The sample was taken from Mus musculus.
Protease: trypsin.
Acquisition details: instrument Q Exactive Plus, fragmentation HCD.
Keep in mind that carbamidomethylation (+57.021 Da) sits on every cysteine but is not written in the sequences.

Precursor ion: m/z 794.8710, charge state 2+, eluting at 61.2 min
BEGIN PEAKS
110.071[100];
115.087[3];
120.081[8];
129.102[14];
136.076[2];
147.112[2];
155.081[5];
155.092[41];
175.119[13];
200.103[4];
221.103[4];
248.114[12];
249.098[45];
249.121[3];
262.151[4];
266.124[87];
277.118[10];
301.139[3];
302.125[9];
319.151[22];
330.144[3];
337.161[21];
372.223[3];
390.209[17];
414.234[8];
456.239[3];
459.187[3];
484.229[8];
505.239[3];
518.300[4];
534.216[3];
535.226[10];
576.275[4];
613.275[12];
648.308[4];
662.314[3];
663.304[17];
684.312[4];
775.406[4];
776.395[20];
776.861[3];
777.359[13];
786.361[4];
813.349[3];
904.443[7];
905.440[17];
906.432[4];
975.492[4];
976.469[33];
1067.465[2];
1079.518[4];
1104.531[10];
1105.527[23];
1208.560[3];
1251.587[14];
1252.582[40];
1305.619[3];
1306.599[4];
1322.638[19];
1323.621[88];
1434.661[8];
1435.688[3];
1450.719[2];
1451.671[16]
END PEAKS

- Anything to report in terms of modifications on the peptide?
  Yes, it carries deamidation on N11.

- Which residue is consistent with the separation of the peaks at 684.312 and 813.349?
  A residue mass of 129.043, that of glutamate (E), matches the observed gap of 129.037.

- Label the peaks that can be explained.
  175.119 y1
262.151 y2
390.209 y3
505.239 y4
576.275 y5
663.304 y6
776.395 y7
905.440 y8
976.469 y9
1105.527 y10
1252.582 y11
1323.621 y12
662.314 y12++
1451.671 y13
266.124 b2
337.161 b3
484.229 b4
613.275 b5
684.312 b6
813.349 b7
1305.619 y12-H2O
1306.599 y12-NH3
1434.661 y13-NH3
248.114 b2-H2O
249.098 b2-NH3
319.151 b3-H2O
1067.465 b10-NH3
456.239 a4
786.361 precursor-NH3++
200.103 internal QA
249.121 internal FE-CO
277.118 internal FE
110.071 immonium H
120.081 immonium F

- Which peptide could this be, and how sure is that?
  HQAFEAELSAN[Deamidated]QSR - 0.95 / HQAFEAELSANQ[Deamidated]SR - 0.05
These differ only in where the modification sits.